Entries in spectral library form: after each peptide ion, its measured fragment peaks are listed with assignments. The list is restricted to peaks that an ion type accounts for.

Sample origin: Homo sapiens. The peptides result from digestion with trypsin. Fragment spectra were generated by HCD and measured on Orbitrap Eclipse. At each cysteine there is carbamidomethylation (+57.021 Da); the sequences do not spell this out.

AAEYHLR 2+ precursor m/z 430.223
```
136.075:16 immonium Y;
143.081:51 b2;
173.093:10 int. AE-28;
175.119:49 y1;
201.087:16 int. AE;
244.130:9 a3;
272.123:13 b3;
288.201:34 y2;
294.667:30 y4^2;
350.183:34 y5-18^2;
359.186:11 y5^2;
394.705:36 y6^2;
425.261:58 y3;
571.295:8 y4-17;
588.323:93 y4;
699.355:16 y5-18;
717.369:100 y5;
788.403:30 y6
```
Probability: 0.99